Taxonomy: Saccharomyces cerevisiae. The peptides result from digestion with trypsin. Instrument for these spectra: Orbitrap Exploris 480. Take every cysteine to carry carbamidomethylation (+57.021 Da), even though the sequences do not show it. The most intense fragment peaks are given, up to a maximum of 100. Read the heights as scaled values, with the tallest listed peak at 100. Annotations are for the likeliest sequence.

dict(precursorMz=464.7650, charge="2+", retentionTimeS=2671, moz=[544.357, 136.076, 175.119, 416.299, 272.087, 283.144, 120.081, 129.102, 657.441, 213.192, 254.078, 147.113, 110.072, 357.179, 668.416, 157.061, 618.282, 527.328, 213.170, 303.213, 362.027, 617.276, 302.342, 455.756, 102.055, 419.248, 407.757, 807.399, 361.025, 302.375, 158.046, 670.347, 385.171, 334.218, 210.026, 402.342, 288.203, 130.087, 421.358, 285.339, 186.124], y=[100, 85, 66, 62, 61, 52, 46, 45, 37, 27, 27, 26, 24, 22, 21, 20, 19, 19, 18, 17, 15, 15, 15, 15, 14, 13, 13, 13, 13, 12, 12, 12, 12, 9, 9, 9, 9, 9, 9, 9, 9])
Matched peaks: 102.055 (immonium E), 158.046 (b1), 175.119 (y1), 254.078 (b2-H2O), 272.087 (b2), 303.213 (y2), 357.179 (a3), 385.171 (b3), 416.299 (y3), 455.756 (precursor-H2O 2+), 527.328 (y4-NH3), 544.357 (y4), 657.441 (y5)
Peptide call: [+27.9949]-ENLQLKR, probability 85%
PTMs: formylation on the N-terminus | Formula: C39H69N13O13 | Intensity explained: 45% | Cleavages seen: 6 of 6 | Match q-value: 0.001 | Organism: Saccharomyces cerevisiae | Observed mass: 927.515 Da